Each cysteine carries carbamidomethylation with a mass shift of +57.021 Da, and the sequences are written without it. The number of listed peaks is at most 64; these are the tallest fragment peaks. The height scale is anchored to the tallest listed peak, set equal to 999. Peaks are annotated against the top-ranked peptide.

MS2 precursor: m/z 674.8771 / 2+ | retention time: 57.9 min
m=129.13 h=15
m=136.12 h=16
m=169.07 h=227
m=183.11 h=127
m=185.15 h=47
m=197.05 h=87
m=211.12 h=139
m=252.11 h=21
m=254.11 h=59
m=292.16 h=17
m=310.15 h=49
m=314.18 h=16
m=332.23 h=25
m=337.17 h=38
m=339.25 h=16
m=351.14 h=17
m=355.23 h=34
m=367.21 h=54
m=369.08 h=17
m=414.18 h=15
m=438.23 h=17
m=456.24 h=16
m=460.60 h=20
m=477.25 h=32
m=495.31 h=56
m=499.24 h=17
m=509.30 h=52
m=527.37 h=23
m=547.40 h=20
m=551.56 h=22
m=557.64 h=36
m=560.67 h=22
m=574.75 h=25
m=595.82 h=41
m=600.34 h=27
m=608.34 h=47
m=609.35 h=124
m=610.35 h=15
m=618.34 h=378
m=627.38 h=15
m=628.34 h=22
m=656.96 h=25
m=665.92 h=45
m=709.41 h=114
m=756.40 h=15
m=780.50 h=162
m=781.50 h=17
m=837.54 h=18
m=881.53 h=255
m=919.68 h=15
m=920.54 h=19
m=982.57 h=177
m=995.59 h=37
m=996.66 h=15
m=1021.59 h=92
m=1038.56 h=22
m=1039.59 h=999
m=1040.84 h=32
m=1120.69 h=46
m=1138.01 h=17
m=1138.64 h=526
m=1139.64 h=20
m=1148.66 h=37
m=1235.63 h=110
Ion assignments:
- 185.15: y1
- 332.23: y2
- 495.31: y3
- 608.34: y4
- 709.41: y5
- 780.50: y6
- 881.53: y7
- 982.57: y8
- 1039.59: y9
- 1138.64: y10
- 1235.63: y11
- 618.34: y11++
- 211.12: b2
- 310.15: b3
- 367.21: b4
- 477.25: y3-H2O
- 1021.59: y9-H2O
- 1120.69: y10-H2O
- 609.35: y11-H2O++
- 183.11: a2
- 665.92: prec-H2O++
- 136.12: immonium Y
- 781.50: y6 isotope
- 1139.64: y10 isotope
Sequence: LPVGTTATLYFR[+10.0083]
P(correct): 0.99
Modifications: a heavy SILAC label on R12
Calculated mass: 1347.7426 Da
Explained intensity: 75%
Cleavages seen: 11 of 11
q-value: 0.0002
Neutral mass: 1347.740 Da
Order taken from the database: none

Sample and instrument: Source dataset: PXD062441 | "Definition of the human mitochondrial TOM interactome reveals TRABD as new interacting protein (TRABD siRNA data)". In terms of species, the sample is from Homo sapiens. Sample conditions: strain: HEK293 Flp-In T-REx; material: whole cell lysate; medium: SILAC DMEM high glucose with 10% dialyzed FBS; time: 72 h after siRNA transfection; silac mix: TRABD siRNA versus non-targeting siRNA. Proteolysis was carried out with trypsin. The measurements used Orbitrap Ascend as the mass spectrometer and HCD for fragmentation. MS2 resolution: low (0.5 m/z tolerance).